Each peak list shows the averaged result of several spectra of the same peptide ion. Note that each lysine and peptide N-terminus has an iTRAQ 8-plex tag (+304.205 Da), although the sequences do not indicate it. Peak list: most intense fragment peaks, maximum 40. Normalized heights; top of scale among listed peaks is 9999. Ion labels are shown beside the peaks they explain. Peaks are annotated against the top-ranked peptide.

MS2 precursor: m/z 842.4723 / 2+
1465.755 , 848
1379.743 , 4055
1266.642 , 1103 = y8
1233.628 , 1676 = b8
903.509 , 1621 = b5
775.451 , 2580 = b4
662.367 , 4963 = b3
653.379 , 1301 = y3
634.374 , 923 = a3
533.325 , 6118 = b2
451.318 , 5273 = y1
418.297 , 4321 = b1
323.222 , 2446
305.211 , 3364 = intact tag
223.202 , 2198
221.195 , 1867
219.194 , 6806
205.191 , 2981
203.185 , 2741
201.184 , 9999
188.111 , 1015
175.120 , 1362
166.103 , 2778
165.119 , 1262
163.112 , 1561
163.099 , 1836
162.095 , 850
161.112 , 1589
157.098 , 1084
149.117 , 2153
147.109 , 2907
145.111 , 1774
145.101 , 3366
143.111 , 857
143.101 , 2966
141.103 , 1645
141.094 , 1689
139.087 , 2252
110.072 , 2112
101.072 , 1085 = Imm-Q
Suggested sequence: LDEIQQSDK
Estimated confidence: 99%
Chemical formula: C58[13C]14H122N18[15N]2O25; Explained intensity: 33%; Backbone bonds with an ion: 7 of 8; Protein: Ribosomal RNA large subunit methyltransferase E (rlmE, P0C0R7); Residues: 39-47; Order taken from the database: S7-D8

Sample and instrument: The origin of the sample is Escherichia coli. Acquired with HCD fragmentation.